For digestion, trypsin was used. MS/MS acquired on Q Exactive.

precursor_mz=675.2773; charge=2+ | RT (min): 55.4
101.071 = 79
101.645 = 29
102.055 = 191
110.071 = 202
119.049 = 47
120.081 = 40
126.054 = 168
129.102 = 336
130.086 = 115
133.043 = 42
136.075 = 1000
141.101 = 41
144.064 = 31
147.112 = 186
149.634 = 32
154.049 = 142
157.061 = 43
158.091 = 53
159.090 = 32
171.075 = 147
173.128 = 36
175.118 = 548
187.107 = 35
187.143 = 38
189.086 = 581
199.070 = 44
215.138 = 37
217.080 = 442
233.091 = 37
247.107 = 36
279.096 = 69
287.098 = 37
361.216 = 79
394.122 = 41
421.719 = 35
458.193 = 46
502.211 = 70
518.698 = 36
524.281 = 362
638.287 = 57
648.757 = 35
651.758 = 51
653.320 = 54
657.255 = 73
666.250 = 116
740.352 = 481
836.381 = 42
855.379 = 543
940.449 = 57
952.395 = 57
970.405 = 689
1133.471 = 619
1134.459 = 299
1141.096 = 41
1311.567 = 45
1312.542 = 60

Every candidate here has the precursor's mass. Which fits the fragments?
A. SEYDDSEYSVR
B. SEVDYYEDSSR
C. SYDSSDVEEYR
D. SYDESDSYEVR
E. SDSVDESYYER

Option A: SEYDDSEYSVR. Matches among the b and y ions: 9 for A, 3 for B, 1 for C, 3 for D and 1 for E.

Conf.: firm, 99%
Ion assignments:
102.055: imm(E)
136.075: imm(Y)
158.091: y1-17
175.118: y1
187.107: internal-SV
189.086: a2
199.070: b2-18
217.080: b2
279.096: internal-YD
361.216: y3
394.122: internal-YDD
524.281: y4
653.320: y5
740.352: y6
855.379: y7
952.395: y8-18
970.405: y8
1133.471: y9